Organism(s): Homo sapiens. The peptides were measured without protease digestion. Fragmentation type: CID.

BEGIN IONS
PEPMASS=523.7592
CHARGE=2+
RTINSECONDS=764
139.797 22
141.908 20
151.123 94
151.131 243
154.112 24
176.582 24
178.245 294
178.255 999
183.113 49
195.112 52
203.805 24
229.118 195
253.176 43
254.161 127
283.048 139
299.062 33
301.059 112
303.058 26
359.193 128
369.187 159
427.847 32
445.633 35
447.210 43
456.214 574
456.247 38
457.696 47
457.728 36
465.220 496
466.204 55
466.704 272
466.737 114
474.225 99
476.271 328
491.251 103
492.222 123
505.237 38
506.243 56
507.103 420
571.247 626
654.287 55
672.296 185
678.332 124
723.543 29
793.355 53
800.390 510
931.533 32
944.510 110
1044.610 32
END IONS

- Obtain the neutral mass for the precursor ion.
  That works out to 1045.504 Da: (m/z − 1.00728) × 2.

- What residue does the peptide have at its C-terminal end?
  Valine, i.e. V.

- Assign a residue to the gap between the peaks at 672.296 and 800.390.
  Peak-to-peak difference 128.094; matches lysine (K), residue mass 128.095.

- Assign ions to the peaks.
  476.27 = y_4; 678.33 = y_6; 793.36 = y_7; 254.16 = b_2; 369.19 = b_3; 571.25 = b_5; 672.30 = b_6; 800.39 = b_7; 465.22 = b_8(2+); 229.12 = y_2-18; 654.29 = b_6-18; 359.19 = TKE internal

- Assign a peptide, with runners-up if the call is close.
  RPDSDTKEV [99%]

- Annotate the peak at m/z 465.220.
  You are looking at b_8(2+) at m/z 465.220, which corresponds to the first 8 residues (RPDSDTKE), charge 2+.

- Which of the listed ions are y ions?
  y4, y6 and y7.

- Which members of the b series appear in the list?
  b2, b3, b5, b6, b7 and b8.

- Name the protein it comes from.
  Musculin (MSC, O60682), residues 187 to 195.